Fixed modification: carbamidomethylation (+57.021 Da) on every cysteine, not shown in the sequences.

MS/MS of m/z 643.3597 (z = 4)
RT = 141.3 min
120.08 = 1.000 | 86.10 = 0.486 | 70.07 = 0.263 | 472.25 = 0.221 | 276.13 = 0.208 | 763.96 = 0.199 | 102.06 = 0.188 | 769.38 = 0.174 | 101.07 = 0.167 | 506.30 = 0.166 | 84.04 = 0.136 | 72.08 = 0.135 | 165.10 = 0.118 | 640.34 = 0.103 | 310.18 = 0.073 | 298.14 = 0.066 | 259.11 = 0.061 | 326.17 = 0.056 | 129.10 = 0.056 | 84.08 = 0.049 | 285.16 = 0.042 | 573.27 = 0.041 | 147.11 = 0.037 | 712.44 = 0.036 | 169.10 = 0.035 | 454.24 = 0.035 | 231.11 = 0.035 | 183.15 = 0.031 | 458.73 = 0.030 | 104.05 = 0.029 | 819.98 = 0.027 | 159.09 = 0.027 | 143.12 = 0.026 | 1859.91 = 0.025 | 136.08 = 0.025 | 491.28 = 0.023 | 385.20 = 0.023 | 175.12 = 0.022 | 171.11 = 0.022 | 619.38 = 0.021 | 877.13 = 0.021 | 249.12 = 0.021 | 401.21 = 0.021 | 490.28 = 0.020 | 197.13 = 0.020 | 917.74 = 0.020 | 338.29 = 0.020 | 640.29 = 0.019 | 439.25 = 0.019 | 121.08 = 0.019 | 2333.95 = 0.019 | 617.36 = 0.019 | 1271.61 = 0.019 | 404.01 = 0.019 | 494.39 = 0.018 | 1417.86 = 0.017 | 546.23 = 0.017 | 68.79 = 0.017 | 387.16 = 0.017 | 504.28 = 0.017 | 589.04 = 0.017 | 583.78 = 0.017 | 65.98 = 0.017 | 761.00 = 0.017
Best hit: KANSAPAEFQPLDLLDKLIPVYK (0.99)
Modified residues: none
Molecular formula: C120H192N28O34
Precursor mass error: -2.3 ppm
Cleavages seen: 11 of 22
Protein: 5-methyltetrahydropteroyltriglutamate--homocysteine S-methyltransferase (CNAG_01890, J9VXF1)
Residues: 173-195
Organism: Cryptococcus neoformans
Measured neutral mass: 2569.410 Da
Stretches of unproven order: K1-S4, P11-L18, P20-V21
Fragment matches:
m/z 120.08: imm(F)
m/z 86.10: imm(L/I)
m/z 70.07: imm(P)
m/z 472.25: b5
m/z 276.13: int. FQ
m/z 763.96: y13^2+
m/z 102.06: imm(E)
m/z 769.38: b8
m/z 101.07: imm(Q)
m/z 506.30: y4
m/z 84.04: imm(E-H2O)
m/z 72.08: imm(V)
m/z 640.34: b7
m/z 310.18: y2
m/z 298.14: int. PAE
m/z 326.17: int. PLD
m/z 129.10: y1-H2O
m/z 84.08: imm(K-NH3)
m/z 285.16: b6^2+
m/z 573.27: int. PAEFQ
m/z 147.11: y1
m/z 169.10: int. AP
m/z 454.24: b5-H2O
m/z 458.73: b9^2+
m/z 136.08: imm(Y)
m/z 385.20: b8^2+
m/z 619.38: y5
m/z 401.21: b4
m/z 197.13: int. PV
m/z 439.25: int. PLDL

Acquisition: The analysed material came from Cryptococcus neoformans VNI. The sample: strain: clinical isolate 2807 (VNI); material: cytoplasmic protein extract of yeast cells; medium: minimal medium. For digestion, trypsin was used. Instrument = Q Exactive HF.